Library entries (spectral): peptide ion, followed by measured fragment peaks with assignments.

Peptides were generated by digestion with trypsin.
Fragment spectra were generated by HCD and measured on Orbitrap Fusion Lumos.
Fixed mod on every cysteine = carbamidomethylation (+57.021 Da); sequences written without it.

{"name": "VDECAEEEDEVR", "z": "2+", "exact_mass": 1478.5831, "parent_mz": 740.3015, "msms": [[126.055, 34], [129.066, 19], [129.103, 51], [138.055, 54], [159.077, 19], [168.066, 21], [175.119, 29, "y1"], [186.076, 17], [187.108, 21, "a2"], [195.077, 21], [203.067, 16], [204.088, 33], [213.087, 25], [215.103, 43, "b2"], [217.082, 17, "int(DE-CO)"], [231.098, 48, "int(EE-CO)"], [241.082, 49, "int(EE-H2O)"], [244.166, 47], [245.077, 41, "int(DE)"], [259.093, 36, "int(EE)"], [274.188, 24, "y2"], [316.114, 24], [318.094, 25], [344.146, 17, "b3"], [403.231, 23, "y3"], [518.258, 17, "y4"], [541.299, 58], [647.300, 32, "y5"], [722.863, 17], [776.343, 58, "y6"], [887.376, 19, "y7-H2O"], [905.386, 81, "y7"], [976.424, 100, "y8"], [1031.454, 18], [1136.454, 50, "y9"], [1145.571, 22], [1265.496, 22, "y10"], [1274.613, 40], [1373.683, 18], [1380.525, 22, "y11"]]}
How sure: 99%

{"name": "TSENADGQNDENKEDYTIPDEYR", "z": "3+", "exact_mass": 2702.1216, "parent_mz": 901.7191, "msms": [[126.055, 12], [138.055, 19], [163.060, 8], [168.066, 14], [178.179, 9], [186.076, 15], [189.087, 7, "b2"], [204.087, 88], [300.120, 8, "b3-H2O"], [366.140, 28], [503.211, 11, "b5"], [618.238, 8, "b6"], [679.306, 100, "y5"], [766.810, 8, "b14++"], [792.390, 15, "y6"], [824.323, 12, "b15++"], [890.042, 7], [892.434, 8], [893.444, 25, "y7"], [893.894, 22, "y14++"], [894.369, 7], [894.435, 7], [895.712, 22, "prec-H2O+++"], [897.351, 10, "b16-NH3++"], [905.855, 10, "b16++"], [947.373, 14, "b17-H2O++"], [947.876, 17, "b17-H2O++ 13C"], [950.916, 9, "y15++"], [951.405, 8], [956.377, 15, "b17++"], [995.406, 9], [1003.915, 19, "b18-H2O++"], [1012.921, 21, "b18++"], [1043.455, 17, "y17++"], [1056.507, 9, "y8"], [1100.969, 22, "y18++"], [1136.486, 12, "y19++"], [1171.533, 11, "y9"], [1193.510, 14, "y20++"], [1258.029, 7, "y21++"]]}
How sure: 99%

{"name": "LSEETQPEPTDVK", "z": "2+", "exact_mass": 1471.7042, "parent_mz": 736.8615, "msms": [[126.055, 10], [138.055, 16], [147.113, 6, "y1"], [148.053, 4], [148.059, 13], [148.065, 4], [168.066, 8], [186.077, 9], [201.124, 4, "b2"], [204.087, 40], [246.182, 8, "y2"], [312.156, 4, "b3-H2O"], [366.140, 10], [459.209, 10, "b4"], [542.247, 5, "b5-H2O"], [559.310, 17, "y5"], [560.258, 7, "b5"], [617.260, 4], [636.803, 5, "y11++"], [637.302, 5, "y11++ 13C"], [670.305, 18, "b6-H2O"], [688.315, 40, "b6"], [703.326, 5], [718.294, 6], [727.860, 14, "prec-H2O++"], [728.360, 18, "prec-H2O++ 13C"], [730.004, 7], [730.339, 6], [785.405, 100, "y7"], [896.439, 6, "y8-NH3"], [901.859, 4], [902.350, 3], [913.467, 11, "y8"], [914.412, 7, "b8"], [937.371, 4], [1014.511, 18, "y9"], [1143.554, 8, "y10"], [1227.539, 6, "b11"], [1272.599, 4, "y11"], [1326.605, 6, "b12"]]}
How sure: 99%

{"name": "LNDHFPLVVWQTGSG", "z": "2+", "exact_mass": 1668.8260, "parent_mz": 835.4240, "msms": [[120.081, 67, "imm(F)"], [126.055, 20], [129.103, 46], [130.065, 17], [136.076, 58], [138.055, 21], [145.061, 19, "y2-H2O"], [147.113, 14], [155.082, 15], [159.092, 92, "imm(W)"], [163.072, 23, "y2"], [173.129, 14], [175.119, 25], [178.179, 39], [183.113, 14], [185.092, 19], [201.124, 25], [204.087, 20], [213.087, 15], [215.139, 19], [226.119, 19], [227.103, 17], [228.134, 15, "b2"], [229.119, 15], [244.093, 17], [245.077, 16], [259.092, 14], [286.156, 14, "int(VW)"], [298.119, 28], [303.130, 18, "y4-H2O"], [315.146, 31, "int(WQ)"], [431.189, 18, "y5-H2O"], [452.226, 18, "a4"], [480.221, 37, "b4"], [599.295, 48, "a5"], [627.289, 100, "b5"], [837.427, 31, "b7"], [908.506, 14, "a8"], [936.494, 77, "b8"], [1035.565, 80, "b9"]]}
How sure: 99%

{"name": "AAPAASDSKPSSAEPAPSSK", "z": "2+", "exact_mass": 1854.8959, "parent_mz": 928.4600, "msms": [[126.055, 46], [127.039, 7], [129.103, 14, "y1-H2O"], [138.055, 100], [144.066, 14], [145.050, 7], [147.113, 2, "y1"], [162.076, 3], [163.060, 7], [168.066, 35], [169.098, 4], [175.119, 2], [178.179, 6], [186.076, 34], [204.087, 87], [216.135, 3, "y2-H2O"], [234.145, 5, "y2"], [240.135, 8, "b3"], [311.172, 3, "b4"], [366.140, 14], [382.209, 3, "b5"], [418.230, 16, "y4"], [442.194, 5], [586.321, 14, "y6"], [615.290, 3], [657.322, 6], [725.349, 6], [857.418, 10, "y18++"], [1057.517, 18, "y11"], [1060.530, 3], [1124.529, 4, "b13-NH3"], [1128.523, 4], [1246.606, 4], [1270.599, 2, "b14"], [1272.644, 5, "y13"], [1296.613, 3], [1327.605, 3], [1387.671, 3, "y14"], [1449.689, 13], [1474.712, 4, "y15"]]}
How sure: 99%